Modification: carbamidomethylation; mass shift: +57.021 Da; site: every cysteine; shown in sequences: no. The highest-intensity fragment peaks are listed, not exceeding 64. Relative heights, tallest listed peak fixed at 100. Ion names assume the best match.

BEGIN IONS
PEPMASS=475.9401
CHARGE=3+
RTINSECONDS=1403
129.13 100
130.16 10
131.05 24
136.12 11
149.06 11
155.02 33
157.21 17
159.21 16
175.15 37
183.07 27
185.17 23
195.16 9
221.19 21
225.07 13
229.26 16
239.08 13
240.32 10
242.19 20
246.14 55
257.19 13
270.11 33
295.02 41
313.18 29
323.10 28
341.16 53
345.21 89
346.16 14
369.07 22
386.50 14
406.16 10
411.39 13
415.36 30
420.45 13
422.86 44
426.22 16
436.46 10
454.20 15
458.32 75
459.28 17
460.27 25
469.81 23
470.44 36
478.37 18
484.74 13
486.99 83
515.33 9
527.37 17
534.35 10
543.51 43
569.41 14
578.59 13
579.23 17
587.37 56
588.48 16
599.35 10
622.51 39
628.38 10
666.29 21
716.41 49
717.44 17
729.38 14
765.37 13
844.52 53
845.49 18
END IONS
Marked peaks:
  175.15 y1 +R
  246.14 y2 +A
  345.21 y3 +V
  458.32 y4 +L
  587.37 y5 +E
  716.41 y6 +E
  844.52 y7 +K
  422.86 y7^2
  486.99 y8^2 +K
  543.51 y9^2 +I
  622.51 y11^2 +SA
  415.36 y11^3
  183.07 b2 +[Gln->pyro-Glu]-QA
  270.11 b3 +S
  341.16 b4 +A
  454.20 b5 +I
  420.45 b8^2 +KKE
  484.74 b9^2 +E
  323.10 b4-H2O
  411.39 b8-H2O^2
  155.02 a2
  242.19 a3
  313.18 a4
  426.22 a5
  459.28 y4+i
  588.48 y5+i
  717.44 y6+i
  845.49 y7+i
Leading candidate: [Gln->pyro-Glu]-QASAIKKEELVAR (99%)
Calculated monoisotopic mass: 1424.7987 Da | Explained intensity: 60% | Backbone bonds with an ion: 11 of 12 | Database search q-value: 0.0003 | Measured neutral mass: 1424.798 Da | Order not fixed by the main ion series: Q1-A2

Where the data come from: Sample source (organism): Homo sapiens. Sample conditions: material: cerebrospinal fluid; time: first demyelinating attack. The digest was prepared with trypsin. The measurements were made on Orbitrap Fusion. Fragments were measured at unit resolution, so match them within 0.5 m/z.